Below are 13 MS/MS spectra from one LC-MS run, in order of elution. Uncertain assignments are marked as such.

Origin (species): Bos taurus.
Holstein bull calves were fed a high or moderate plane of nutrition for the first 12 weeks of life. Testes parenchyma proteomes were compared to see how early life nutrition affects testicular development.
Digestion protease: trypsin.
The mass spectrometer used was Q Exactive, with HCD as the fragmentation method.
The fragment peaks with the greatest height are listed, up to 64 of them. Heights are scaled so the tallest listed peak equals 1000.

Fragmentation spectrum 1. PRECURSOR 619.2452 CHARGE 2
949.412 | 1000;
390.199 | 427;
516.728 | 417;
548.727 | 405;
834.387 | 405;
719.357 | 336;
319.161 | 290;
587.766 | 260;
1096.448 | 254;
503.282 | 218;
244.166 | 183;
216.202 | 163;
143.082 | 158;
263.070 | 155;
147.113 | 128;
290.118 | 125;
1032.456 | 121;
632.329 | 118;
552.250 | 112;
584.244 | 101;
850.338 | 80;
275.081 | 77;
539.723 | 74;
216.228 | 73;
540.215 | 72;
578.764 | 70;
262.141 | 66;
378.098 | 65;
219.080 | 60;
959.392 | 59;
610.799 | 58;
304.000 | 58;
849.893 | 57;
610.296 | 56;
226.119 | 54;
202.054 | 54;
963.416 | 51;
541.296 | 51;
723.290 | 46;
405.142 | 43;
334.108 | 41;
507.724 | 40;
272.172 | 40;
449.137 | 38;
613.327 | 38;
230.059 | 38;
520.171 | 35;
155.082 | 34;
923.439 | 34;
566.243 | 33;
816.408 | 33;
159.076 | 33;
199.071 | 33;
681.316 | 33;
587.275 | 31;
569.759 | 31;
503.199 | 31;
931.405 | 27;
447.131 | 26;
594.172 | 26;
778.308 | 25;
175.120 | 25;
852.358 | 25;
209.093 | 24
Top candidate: C(+57.02)NIDC(+57.02)SEDPK
Chance of being right: 90%
Ion assignments: 147.113 -> y1 +K; 244.166 -> y2 +P; 850.338 -> y7; 963.416 -> y8 +I; 275.081 -> b2 +C(+57.02)N; 503.199 -> b4 +ID
Further peaks fit a co-eluting peptide: AAM(+15.99)DDSEIAGDK (2+, m/z 619.76): 143.082 -> b2; 262.141 -> y2; 290.118 -> b3; 319.161 -> y3; 390.199 -> y4; 405.142 -> b4; 503.282 -> y5; 520.171 -> b5; 632.329 -> y6; 719.357 -> y7; 834.387 -> y8; 949.412 -> y9; 1096.448 -> y10

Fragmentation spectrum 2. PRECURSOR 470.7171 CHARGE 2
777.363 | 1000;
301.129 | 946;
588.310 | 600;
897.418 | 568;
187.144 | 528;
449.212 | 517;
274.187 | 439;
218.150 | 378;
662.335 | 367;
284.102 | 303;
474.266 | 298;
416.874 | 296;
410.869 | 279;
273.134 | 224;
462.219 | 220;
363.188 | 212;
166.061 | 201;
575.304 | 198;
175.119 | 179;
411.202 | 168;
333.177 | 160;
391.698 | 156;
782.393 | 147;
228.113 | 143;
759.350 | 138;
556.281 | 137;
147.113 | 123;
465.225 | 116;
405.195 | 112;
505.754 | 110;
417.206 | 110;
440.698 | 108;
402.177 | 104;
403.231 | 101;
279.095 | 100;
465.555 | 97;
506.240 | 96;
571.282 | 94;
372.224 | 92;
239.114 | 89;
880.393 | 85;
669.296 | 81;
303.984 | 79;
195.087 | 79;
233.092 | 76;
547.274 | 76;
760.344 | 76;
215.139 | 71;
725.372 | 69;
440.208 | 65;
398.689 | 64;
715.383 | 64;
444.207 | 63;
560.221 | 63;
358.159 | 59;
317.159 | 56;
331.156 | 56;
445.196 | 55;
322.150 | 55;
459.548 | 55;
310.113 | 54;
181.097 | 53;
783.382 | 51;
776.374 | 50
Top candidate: SLDYEDAK
Chance of being right: 90%
Ion assignments: 147.113 -> y1 +K; 218.150 -> y2 +A; 333.177 -> y3 +D; 462.219 -> y4 +E; 444.207 -> y4-H2O; 445.196 -> y4-NH3

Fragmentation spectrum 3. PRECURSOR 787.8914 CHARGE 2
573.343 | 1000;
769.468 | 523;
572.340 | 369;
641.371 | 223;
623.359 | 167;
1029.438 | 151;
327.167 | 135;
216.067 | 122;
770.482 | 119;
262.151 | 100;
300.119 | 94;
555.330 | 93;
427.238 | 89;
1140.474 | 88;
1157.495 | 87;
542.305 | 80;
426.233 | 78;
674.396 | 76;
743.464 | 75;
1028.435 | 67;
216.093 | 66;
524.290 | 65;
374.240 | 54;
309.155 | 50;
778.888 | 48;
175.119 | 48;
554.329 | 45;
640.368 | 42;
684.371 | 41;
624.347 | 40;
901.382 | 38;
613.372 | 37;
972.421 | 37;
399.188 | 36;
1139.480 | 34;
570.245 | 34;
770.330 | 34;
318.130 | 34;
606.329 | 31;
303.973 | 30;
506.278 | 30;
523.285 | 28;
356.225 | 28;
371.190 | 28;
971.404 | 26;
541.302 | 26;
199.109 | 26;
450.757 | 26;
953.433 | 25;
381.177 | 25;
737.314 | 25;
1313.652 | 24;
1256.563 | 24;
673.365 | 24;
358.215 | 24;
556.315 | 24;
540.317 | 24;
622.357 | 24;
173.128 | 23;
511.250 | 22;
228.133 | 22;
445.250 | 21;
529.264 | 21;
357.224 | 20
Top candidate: ARVSAAEEELQESR
Chance of being right: 55%
Ion assignments: 175.119 -> y1 +R; 262.151 -> y2 +S; 556.315 -> b6; 1313.652 -> b12; 399.188 -> b8-NH3 2+; 778.888 -> precursor-H2O 2+

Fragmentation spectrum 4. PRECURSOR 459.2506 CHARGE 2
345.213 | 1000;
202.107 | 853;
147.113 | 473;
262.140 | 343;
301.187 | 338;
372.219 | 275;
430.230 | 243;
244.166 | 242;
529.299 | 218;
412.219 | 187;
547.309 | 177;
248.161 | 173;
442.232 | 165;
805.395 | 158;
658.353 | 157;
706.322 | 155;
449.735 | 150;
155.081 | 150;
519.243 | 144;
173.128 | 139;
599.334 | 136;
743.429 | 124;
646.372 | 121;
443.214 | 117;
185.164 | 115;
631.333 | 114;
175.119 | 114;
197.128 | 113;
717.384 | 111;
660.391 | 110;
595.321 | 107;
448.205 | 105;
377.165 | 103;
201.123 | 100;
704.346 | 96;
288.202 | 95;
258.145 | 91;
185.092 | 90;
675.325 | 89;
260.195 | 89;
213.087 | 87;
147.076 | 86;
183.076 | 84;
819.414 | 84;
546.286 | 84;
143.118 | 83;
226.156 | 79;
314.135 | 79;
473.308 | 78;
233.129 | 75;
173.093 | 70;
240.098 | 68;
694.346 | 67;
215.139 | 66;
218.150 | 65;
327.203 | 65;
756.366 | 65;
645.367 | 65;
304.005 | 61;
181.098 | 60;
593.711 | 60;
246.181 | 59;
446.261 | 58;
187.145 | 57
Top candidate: SSPSLAEVK
Chance of being right: 90%
Ion assignments: 147.113 -> y1 +K; 246.181 -> y2 +V; 446.261 -> y4 +AE; 646.372 -> y6 +SL; 743.429 -> y7 +P; 372.219 -> y7 2+; 147.076 -> a2

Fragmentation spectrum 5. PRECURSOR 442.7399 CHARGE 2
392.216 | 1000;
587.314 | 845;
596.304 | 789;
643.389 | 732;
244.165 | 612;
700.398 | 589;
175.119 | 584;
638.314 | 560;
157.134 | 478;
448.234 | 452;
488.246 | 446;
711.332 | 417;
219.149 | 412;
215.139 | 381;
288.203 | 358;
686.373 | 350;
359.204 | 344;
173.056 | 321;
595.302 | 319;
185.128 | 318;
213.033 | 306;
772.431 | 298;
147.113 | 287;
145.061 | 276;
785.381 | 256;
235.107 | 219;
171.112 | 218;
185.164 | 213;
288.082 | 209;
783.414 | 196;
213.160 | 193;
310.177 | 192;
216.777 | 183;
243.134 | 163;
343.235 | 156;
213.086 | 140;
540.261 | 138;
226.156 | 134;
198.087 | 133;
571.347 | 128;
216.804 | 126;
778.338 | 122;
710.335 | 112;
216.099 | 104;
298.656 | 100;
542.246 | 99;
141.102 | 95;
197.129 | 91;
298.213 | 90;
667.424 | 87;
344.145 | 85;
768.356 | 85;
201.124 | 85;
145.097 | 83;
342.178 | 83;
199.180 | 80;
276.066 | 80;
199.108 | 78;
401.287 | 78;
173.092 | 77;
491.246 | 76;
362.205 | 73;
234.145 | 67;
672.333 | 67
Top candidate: TPDLDVPK
Chance of being right: 99%
Ion assignments: 147.113 -> y1 +K; 244.165 -> y2 +P; 343.235 -> y3 +V; 571.347 -> y5 +LD; 686.373 -> y6 +D; 392.216 -> y7 2+ +P; 199.108 -> b2 +TP; 542.246 -> b5 +DLD; 226.156 -> y2-H2O; 171.112 -> a2
Further peaks fit a co-eluting peptide: DGDFC(+57.02)IR (2+, m/z 441.69): 173.056 -> b2; 175.119 -> y1; 288.082 -> b3; 288.203 -> y2; 448.234 -> y3; 595.302 -> y4; 710.335 -> y5

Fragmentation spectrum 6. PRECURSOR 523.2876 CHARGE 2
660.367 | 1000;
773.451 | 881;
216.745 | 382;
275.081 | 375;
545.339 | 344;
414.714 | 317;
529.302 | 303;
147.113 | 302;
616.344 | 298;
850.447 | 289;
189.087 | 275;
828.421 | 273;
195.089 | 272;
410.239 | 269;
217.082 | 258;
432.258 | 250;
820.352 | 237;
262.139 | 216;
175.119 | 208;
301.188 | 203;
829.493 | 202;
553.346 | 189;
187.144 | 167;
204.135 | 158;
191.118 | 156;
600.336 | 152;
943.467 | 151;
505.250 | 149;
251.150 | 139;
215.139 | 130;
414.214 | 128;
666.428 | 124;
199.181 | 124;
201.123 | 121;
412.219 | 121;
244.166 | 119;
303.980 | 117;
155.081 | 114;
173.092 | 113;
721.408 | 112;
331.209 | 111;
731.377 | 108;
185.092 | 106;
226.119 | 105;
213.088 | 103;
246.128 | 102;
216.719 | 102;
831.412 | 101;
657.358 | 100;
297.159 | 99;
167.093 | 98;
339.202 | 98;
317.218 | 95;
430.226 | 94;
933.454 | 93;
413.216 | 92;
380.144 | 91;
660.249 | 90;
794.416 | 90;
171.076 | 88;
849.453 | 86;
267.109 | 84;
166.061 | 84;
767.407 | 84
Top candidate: SEYIHVLGK
Chance of being right: 90%
Ion assignments: 147.113 -> y1 +K; 204.135 -> y2 +G; 317.218 -> y3 +L; 553.346 -> y5 +HV; 666.428 -> y6 +I; 829.493 -> y7 +Y; 217.082 -> b2 +SE; 380.144 -> b3 +Y; 189.087 -> a2
Further peaks fit a co-eluting peptide: NC(+57.02)IDITGVR (2+, m/z 524.27): 175.119 -> y1; 275.081 -> b2; 331.209 -> y3; 432.258 -> y4; 545.339 -> y5; 660.367 -> y6; 773.451 -> y7

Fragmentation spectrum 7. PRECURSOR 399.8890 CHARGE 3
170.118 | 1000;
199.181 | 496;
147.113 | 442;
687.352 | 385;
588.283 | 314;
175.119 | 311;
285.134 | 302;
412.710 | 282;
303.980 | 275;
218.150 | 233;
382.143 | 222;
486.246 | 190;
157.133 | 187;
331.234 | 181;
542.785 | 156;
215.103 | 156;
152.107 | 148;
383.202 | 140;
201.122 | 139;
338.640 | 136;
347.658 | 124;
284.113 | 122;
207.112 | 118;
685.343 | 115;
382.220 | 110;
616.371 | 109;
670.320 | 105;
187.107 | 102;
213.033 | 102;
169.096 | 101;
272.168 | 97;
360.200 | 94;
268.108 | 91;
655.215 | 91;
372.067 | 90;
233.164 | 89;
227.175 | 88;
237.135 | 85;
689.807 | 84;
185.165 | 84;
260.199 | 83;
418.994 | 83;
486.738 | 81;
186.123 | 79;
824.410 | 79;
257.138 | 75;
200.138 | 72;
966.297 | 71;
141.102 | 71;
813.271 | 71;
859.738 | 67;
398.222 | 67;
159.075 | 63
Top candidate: LLFHVNNGAGR
Chance of being right: 99%
Ion assignments: 175.119 -> y1 +R; 360.200 -> y4 +GAG; 588.283 -> y6 +NN; 687.352 -> y7 +V; 824.410 -> y8 +H; 412.710 -> y8 2+; 486.246 -> y9 2+ +F; 542.785 -> y10 2+ +L; 227.175 -> b2 +LL; 670.320 -> y7-NH3; 199.181 -> a2

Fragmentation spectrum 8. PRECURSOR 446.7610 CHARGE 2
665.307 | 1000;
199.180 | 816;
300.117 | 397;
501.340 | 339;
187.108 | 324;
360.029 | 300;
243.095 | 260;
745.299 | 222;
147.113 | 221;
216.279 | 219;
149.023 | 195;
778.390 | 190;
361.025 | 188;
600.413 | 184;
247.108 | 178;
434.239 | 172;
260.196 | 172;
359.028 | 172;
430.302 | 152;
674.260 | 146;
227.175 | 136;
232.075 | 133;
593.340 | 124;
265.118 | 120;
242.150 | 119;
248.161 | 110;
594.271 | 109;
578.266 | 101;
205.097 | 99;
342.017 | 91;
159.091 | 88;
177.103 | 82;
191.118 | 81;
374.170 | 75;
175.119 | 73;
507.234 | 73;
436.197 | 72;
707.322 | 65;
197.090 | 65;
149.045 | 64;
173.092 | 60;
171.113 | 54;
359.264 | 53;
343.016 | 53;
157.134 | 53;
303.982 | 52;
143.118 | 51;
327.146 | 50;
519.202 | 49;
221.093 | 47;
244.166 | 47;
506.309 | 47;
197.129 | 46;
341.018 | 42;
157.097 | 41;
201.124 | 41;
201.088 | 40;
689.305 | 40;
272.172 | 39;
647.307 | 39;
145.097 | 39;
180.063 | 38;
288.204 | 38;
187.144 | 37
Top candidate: EYVAAVLK
Chance of being right: 90%
Ion assignments: 147.113 -> y1 +K; 260.196 -> y2 +L; 359.264 -> y3 +V; 430.302 -> y4 +A; 501.340 -> y5 +A; 600.413 -> y6 +V; 374.170 -> b3-H2O; 265.118 -> a2

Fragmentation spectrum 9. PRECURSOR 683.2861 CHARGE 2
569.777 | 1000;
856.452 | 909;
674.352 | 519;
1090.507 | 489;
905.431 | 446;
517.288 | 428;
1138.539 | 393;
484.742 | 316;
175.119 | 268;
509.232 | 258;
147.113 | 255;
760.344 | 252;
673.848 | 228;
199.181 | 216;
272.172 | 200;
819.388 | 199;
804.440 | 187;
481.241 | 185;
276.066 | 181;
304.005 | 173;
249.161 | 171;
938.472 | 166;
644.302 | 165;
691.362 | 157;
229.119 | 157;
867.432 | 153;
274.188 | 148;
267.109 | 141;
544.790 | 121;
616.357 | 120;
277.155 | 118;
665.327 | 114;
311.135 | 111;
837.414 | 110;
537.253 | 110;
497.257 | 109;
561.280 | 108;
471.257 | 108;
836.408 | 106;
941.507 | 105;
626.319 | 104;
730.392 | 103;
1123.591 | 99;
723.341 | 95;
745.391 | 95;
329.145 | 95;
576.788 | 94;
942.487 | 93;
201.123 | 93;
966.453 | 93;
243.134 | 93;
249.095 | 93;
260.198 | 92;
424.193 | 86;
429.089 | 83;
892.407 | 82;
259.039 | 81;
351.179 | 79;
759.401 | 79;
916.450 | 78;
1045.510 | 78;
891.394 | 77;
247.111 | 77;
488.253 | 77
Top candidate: DC(+57.02)GQC(+57.02)EVGWVR
Chance of being right: 99%
Ion assignments: 175.119 -> y1 +R; 274.188 -> y2 +V; 517.288 -> y4 +GW; 616.357 -> y5 +V; 745.391 -> y6 +E; 905.431 -> y7 +C(+57.02); 1090.507 -> y9 +GQ; 276.066 -> b2 +DC(+57.02)

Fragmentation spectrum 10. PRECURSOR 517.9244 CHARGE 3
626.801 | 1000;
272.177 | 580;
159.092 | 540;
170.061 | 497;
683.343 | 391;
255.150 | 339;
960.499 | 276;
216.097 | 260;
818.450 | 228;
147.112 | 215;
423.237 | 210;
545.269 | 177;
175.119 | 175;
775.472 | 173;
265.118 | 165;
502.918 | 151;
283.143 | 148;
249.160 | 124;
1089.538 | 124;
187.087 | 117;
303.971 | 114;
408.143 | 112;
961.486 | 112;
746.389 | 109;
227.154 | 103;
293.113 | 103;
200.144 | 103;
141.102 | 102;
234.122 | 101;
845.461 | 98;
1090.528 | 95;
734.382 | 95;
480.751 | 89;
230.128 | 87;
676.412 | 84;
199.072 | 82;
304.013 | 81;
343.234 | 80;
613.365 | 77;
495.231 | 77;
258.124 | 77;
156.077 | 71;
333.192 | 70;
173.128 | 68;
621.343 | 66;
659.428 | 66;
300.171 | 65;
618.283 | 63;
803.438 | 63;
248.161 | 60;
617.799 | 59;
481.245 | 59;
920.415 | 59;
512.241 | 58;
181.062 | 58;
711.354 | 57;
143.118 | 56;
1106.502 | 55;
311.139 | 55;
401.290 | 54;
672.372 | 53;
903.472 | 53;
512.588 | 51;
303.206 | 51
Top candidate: WIYEDVERQWK
Chance of being right: 99%
Ion assignments: 147.112 -> y1 +K; 333.192 -> y2 +W; 746.389 -> y5 +ERQ; 845.461 -> y6 +V; 423.237 -> y6 2+; 960.499 -> y7 +D; 480.751 -> y7 2+; 1089.538 -> y8 +E; 545.269 -> y8 2+; 626.801 -> y9 2+ +Y; 683.343 -> y10 2+ +I; 300.171 -> b2 +WI; 617.799 -> y9-H2O 2+; 618.283 -> y9-NH3 2+; 272.177 -> a2; 512.241 -> precursor-NH3 3+; 265.118 -> internal YE-CO; 293.113 -> internal YE; 408.143 -> internal YED; 159.092 -> imm(W)

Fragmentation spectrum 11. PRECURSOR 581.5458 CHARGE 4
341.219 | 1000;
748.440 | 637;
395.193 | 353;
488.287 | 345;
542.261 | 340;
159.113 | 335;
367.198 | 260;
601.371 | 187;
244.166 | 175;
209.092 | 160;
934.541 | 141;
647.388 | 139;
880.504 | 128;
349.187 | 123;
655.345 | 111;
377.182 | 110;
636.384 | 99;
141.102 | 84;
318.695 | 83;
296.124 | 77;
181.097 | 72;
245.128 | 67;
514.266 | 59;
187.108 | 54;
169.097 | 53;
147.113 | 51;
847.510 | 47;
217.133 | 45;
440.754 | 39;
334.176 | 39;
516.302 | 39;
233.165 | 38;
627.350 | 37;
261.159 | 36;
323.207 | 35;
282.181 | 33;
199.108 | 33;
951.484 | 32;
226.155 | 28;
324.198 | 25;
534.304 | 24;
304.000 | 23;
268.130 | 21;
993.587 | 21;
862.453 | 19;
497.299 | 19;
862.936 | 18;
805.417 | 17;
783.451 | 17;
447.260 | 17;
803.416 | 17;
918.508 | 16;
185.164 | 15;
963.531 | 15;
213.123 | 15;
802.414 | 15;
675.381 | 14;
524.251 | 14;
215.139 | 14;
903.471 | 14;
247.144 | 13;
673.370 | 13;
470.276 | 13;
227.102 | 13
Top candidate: QQLTEDGDSFLHLAIIHEEK
Chance of being right: 90%
Ion assignments: 147.113 -> y1 +K; 542.261 -> y4 +HEE; 655.345 -> y5 +I; 675.381 -> y11 2+; 862.453 -> y15 2+; 524.251 -> y4-H2O; 934.541 -> y8-H2O; 951.484 -> b17-NH3 2+
Further peaks fit a co-eluting peptide: APLPFPPPGLR (2+, m/z 581.34): 169.097 -> b2; 282.181 -> b3; 636.384 -> y6; 783.451 -> y7; 880.504 -> y8; 993.587 -> y9

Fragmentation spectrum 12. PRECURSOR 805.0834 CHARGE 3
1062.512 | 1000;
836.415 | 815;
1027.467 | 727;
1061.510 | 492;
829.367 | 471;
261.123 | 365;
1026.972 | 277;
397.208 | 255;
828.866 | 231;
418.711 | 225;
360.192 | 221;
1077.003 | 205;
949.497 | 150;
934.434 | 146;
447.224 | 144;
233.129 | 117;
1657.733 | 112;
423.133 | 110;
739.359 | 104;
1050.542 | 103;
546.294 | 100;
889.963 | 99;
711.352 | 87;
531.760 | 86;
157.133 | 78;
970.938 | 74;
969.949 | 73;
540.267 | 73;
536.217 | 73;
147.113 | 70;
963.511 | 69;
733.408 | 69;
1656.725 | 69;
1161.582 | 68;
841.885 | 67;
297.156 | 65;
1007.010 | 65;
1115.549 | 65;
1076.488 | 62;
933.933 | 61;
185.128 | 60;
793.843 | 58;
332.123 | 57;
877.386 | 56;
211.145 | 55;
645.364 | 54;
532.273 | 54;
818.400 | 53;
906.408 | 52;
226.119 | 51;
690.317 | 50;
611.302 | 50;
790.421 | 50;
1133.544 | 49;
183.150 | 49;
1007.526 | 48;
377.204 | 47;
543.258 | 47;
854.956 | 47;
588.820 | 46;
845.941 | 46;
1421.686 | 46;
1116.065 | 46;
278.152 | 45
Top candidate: ALESSFAQNPLPLDEELDRLR
Chance of being right: 90%
Ion assignments: 733.408 -> y12 2+; 790.421 -> y13 2+ +N; 889.963 -> y15 2+ +AQ; 963.511 -> y16 2+ +F; 1007.010 -> y17 2+ +S; 1050.542 -> y18 2+ +S; 185.128 -> b2 +AL; 845.941 -> y14-NH3 2+; 1027.467 -> b10-H2O; 157.133 -> a2

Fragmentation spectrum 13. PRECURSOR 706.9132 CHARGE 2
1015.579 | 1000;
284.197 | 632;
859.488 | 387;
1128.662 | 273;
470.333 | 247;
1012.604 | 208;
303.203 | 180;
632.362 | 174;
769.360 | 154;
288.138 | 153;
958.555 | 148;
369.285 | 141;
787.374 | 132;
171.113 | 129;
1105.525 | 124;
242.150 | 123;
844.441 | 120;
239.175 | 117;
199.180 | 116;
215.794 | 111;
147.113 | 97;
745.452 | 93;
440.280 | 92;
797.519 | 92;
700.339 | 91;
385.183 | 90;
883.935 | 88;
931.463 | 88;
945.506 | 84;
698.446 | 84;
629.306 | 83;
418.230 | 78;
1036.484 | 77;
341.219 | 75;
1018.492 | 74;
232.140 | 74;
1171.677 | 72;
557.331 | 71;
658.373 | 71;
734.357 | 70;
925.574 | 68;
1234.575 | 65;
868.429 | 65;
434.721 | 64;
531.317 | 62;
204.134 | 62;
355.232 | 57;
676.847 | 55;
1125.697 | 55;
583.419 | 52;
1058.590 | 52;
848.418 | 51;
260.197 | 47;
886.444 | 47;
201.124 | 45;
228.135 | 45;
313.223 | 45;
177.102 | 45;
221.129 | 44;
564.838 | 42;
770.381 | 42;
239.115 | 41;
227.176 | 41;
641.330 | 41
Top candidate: VGMLSQVDIPILK
Chance of being right: 99%
Ion assignments: 147.113 -> y1 +K; 260.197 -> y2 +L; 470.333 -> y4 +PI; 583.419 -> y5 +I; 698.446 -> y6 +D; 797.519 -> y7 +V; 925.574 -> y8 +Q; 1012.604 -> y9 +S; 1125.697 -> y10 +L; 288.138 -> b3 +VGM
Further peaks fit a co-eluting peptide: HTFSGVASVESSSGEAFHVGK (3+, m/z 707.34): 204.134 -> y2; 239.115 -> b2; 303.203 -> y3; 629.306 -> b6; 658.373 -> y6; 700.339 -> b7; 787.374 -> b8; 886.444 -> b9; 931.463 -> y9; 1018.492 -> y10; 1105.525 -> y11; 1234.575 -> y12